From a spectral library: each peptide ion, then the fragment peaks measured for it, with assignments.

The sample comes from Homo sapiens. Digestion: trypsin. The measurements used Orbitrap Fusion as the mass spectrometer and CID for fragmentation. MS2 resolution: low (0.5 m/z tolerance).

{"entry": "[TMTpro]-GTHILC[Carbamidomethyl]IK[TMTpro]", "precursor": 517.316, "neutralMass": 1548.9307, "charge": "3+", "peakList": [[274.22, 72], [286.73, 65], [300.73, 453, "b3++"], [336.18, 113], [343.35, 68], [357.30, 740, "b4++"], [362.72, 126, "y3++"], [387.38, 62], [388.29, 74], [399.96, 87], [413.90, 716, "b5++"], [419.32, 124, "y4++"], [422.01, 59], [448.44, 311], [450.26, 73], [451.33, 661, "y1"], [452.34, 162, "y1 13C"], [463.35, 70, "b2"], [476.06, 60, "y5++"], [479.76, 144], [480.60, 92], [485.07, 55], [486.99, 142], [487.96, 76], [490.26, 58], [493.17, 67], [493.93, 782, "b6++"], [495.05, 75], [496.45, 141], [497.30, 57], [499.37, 91], [500.79, 136], [501.76, 999], [504.86, 203], [505.76, 94], [507.70, 57], [508.56, 294], [509.65, 72], [511.14, 282], [511.97, 72], [533.31, 61], [550.48, 254, "b7++"], [552.55, 62], [553.73, 62], [564.40, 466, "y2"], [565.41, 122, "y2 13C"], [587.56, 60], [600.35, 341, "b3"], [601.36, 88, "b3 13C"], [602.47, 56], [613.67, 120], [620.13, 74], [631.37, 59], [636.68, 98], [651.06, 151], [695.70, 100], [696.62, 116], [697.62, 241], [698.41, 117], [713.44, 122, "b4"], [724.47, 532, "y3"], [725.43, 185, "y3 13C"], [837.57, 227, "y4"], [838.54, 89, "y4 13C"]]}
Probability correct: 99%

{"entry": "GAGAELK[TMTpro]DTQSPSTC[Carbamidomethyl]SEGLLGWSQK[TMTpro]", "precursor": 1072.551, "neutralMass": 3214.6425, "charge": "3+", "peakList": [[451.38, 173, "y1"], [579.46, 110, "y2"], [666.48, 522, "y3"], [667.51, 159, "y3 13C"], [852.58, 303, "y4"], [853.53, 173, "y4 13C"], [886.99, 120], [909.60, 999, "y5"], [910.60, 539, "y5 13C"], [911.65, 105], [918.75, 75, "y14-H2O++"], [927.83, 650, "y14++"], [928.73, 165], [931.56, 85, "b7"], [932.49, 80], [971.42, 266, "y15++"], [972.32, 75], [1003.84, 129], [1004.77, 84], [1012.89, 166, "b17++"], [1022.67, 430, "y6"], [1023.75, 302, "y6 13C"], [1024.73, 118], [1030.43, 116], [1040.61, 156], [1041.79, 113], [1045.64, 124], [1046.89, 618], [1047.74, 131], [1049.57, 86], [1052.56, 81], [1055.12, 100], [1061.42, 104], [1088.90, 146], [1089.82, 140], [1097.95, 215, "b19++"], [1098.78, 105], [1135.88, 84, "y7"], [1136.89, 213], [1145.84, 413], [1146.80, 78], [1147.75, 78, "b9"], [1154.49, 599, "b20++"], [1155.29, 326], [1173.95, 141], [1174.77, 121], [1183.01, 212, "b21++"], [1183.75, 126], [1192.76, 235, "y8"], [1193.76, 158, "y8 13C"], [1258.74, 80, "b10-NH3"], [1267.30, 263], [1275.96, 513, "b22++"], [1276.77, 441], [1310.89, 140], [1319.95, 175], [1362.83, 240, "b11"], [1363.81, 251, "b11 13C"], [1375.00, 119], [1383.91, 202], [1408.88, 87, "y10"], [1530.07, 87], [1531.09, 99], [1532.03, 85]]}
Probability correct: 99%